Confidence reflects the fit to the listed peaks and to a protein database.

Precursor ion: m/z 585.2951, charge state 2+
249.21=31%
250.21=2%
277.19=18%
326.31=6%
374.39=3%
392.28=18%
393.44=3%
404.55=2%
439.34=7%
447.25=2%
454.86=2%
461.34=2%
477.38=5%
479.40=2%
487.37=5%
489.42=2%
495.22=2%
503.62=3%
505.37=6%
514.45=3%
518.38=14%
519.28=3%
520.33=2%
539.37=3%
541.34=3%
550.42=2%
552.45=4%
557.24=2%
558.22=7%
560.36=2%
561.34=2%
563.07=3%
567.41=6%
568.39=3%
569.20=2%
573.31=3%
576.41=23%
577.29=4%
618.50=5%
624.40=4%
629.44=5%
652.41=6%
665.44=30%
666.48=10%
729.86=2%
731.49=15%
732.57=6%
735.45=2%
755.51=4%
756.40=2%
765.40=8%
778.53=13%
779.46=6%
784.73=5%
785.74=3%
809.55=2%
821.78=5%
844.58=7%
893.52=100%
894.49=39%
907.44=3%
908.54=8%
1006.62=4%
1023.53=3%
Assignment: YIDLFNQEK, probability 0.99
Precursor error: -0.7 ppm
Intensity explained: 59%
Cleavages seen: 5 of 8
Observed mass: 1168.576 Da
Peak annotations:
518.38	y4
665.44	y5
778.53	y6
893.52	y7
277.19	b2
392.28	b3
505.37	b4
652.41	b5
1023.53	b8
487.37	b4-18
249.21	a2
477.38	a4
624.40	a5
576.41	prec-18^2
393.44	b3 isotope
519.28	y4 isotope
666.48	y5 isotope
779.46	y6 isotope

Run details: The study covers Bathymodiolus thermophilus and Bathymodiolus azoricus. The proteins underwent trypsin digestion. Fragment tolerance: 0.5 m/z.